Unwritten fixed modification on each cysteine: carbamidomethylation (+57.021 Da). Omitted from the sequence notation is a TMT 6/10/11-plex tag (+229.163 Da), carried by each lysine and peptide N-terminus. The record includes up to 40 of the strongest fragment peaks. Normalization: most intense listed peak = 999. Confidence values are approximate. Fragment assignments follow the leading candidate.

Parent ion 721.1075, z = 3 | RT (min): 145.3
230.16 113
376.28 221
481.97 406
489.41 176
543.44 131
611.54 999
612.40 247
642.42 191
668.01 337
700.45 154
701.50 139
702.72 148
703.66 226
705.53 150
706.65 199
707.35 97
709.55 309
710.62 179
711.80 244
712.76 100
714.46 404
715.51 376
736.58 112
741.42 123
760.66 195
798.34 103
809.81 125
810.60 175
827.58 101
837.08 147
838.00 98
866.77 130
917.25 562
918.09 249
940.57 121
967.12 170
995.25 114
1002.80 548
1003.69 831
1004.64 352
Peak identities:
376.28 → y1
489.41 → y2
714.46 → y4
827.58 → y5
940.57 → y6
760.66 → y12^2
866.77 → y14^2
917.25 → y15^2
543.44 → b3
642.42 → b4
741.42 → b5
798.34 → b6
611.54 → b10^2
668.01 → b11^2
837.08 → b14^2
Sequence: VTLVVGASQDIIPQLK and a sodium ion in place of a proton (+21.982 Da), position not fixed by the fragments, 0.90
Measured neutral mass: 2160.301 Da

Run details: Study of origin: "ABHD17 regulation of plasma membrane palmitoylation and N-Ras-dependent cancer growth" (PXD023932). organism=Homo sapiens. Experimental condition: strain: OCI-AML3; material: cells. Proteins were cut into peptides with trypsin. Fragmentation mode: CID. Expect fragment mass errors of up to 0.5 m/z.